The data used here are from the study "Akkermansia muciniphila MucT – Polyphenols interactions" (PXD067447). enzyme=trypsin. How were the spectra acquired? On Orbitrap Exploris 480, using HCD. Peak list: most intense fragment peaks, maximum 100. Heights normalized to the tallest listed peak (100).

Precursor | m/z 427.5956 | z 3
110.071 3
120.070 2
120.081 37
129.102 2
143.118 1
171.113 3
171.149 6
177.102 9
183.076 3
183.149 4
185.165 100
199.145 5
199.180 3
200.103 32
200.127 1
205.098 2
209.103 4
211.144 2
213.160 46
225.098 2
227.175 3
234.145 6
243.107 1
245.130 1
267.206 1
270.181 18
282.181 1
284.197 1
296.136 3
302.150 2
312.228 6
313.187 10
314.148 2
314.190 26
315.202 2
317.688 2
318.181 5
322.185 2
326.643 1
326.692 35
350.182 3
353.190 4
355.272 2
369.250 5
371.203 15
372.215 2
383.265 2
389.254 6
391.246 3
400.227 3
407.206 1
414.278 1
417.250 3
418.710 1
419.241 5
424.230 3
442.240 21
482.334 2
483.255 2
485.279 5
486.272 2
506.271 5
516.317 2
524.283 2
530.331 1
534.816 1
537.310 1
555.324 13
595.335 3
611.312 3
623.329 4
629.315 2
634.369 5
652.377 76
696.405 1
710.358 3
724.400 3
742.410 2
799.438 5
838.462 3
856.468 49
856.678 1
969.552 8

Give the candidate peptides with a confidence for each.
LVVIGFPIAHSK
Match confidence: 99%

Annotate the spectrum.
110.071 (Imm-H), 120.081 (Imm-F), 129.102 (y1-H2O), 143.118 (int. IG-CO), 171.113 (int. IG), 171.149 (int. VV-CO), 177.102 (y3-H2O^2+), 183.149 (int. PI-CO), 185.165 (a2), 199.145 (int. VV), 205.098 (int. GF), 209.103 (int. AH), 211.144 (int. PI), 213.160 (b2), 225.098 (int. HS), 234.145 (y2), 245.130 (int. FP), 270.181 (int. VIG), 282.181 (int. PIA), 296.136 (int. AHS), 302.150 (int. GFP), 312.228 (b3), 317.688 (y6-H2O^2+), 318.181 (y6-NH3^2+), 322.185 (int. IAH), 326.692 (y6^2+), 353.190 (y3-H2O), 369.250 (int. VVIG), 371.203 (y3), 400.227 (y7^2+), 417.250 (int. VIGF), 419.241 (int. PIAH), 424.230 (y4-H2O), 442.240 (y4), 482.334 (b5), 485.279 (y9^2+), 506.271 (int. PIAHS), 534.816 (y10^2+), 537.310 (y5-H2O), 555.324 (y5), 634.369 (y6-H2O), 652.377 (y6), 799.438 (y7), 838.462 (y8-H2O), 856.468 (y8), 969.552 (y9)